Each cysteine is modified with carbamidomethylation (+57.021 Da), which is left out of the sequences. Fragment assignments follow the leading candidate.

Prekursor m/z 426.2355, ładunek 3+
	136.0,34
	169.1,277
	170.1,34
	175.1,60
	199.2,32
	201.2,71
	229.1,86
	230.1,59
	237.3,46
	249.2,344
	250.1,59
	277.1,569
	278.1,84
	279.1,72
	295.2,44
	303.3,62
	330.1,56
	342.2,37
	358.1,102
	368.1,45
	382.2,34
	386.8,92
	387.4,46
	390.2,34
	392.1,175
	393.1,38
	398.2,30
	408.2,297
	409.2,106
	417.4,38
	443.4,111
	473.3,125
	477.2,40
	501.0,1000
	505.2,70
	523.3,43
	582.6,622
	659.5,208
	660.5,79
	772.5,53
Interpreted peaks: 175.1 y1, 237.3 y4^2, 249.2 a2, 277.1 b2, 303.3 y2, 386.8 y7^2, 392.1 b3, 393.1 b3 13C, 443.4 y8^2, 473.3 y4, 477.2 a4, 501.0 y9^2, 505.2 b4, 582.6 y10^2, 659.5 y6, 660.5 y6 13C, 772.5 y7
Top hit: LM(+31.99)DLLGEGLKR (0.90)
PTMs: dioxidation on M2
Chemical formula: C54H97N15O18S
Calculated mass: 1275.6857 Da
Precursor mass error: -0.8 ppm
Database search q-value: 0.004
Taxon: Homo sapiens

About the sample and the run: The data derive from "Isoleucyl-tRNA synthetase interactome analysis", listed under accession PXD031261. Organism(s): Homo sapiens. Conditions of this sample: strain: HEK293T; material: cells; extract: anti-Flag affinity purification eluate, in-gel tryptic digest. The sample was digested using trypsin. Fragmentation was carried out by CID, with Orbitrap Fusion Lumos as the instrument. Fragment m/z values are accurate only to about 0.5.